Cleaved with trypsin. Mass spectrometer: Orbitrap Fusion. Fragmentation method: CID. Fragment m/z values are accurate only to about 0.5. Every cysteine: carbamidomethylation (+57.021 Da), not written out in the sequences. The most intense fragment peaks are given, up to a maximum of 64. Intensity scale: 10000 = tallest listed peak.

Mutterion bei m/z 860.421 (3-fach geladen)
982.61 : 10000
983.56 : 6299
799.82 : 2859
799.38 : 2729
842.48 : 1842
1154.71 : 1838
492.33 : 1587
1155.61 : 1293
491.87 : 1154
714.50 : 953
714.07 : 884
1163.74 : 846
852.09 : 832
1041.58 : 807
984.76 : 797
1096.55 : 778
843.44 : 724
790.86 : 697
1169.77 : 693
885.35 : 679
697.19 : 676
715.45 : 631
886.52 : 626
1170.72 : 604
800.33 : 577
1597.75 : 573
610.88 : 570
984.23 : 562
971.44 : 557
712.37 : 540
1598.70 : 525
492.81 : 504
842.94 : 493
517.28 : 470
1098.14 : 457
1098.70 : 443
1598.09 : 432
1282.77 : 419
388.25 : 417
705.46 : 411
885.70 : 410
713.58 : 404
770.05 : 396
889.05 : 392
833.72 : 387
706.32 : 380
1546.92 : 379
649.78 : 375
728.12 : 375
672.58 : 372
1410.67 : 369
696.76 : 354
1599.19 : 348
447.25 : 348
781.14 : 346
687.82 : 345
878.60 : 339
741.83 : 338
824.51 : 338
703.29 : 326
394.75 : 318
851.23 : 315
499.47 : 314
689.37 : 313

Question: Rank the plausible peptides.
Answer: GKGQQSQQQAQQQGDPPPMTAIQK (secure, 99%)

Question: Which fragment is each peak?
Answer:
388.25,y3+
491.87,y9++
499.47,b5+
714.50,b7+
741.83,b14++
770.05,y14++
799.82,b15++
824.51,b8-H2O+
842.48,b8+
885.70,y8+
982.61,y9+
983.56,y9+ M+1
1041.58,b10+
1154.71,y11+
1155.61,y11+ M+1
1282.77,y12+
1410.67,y13+
1597.75,b15+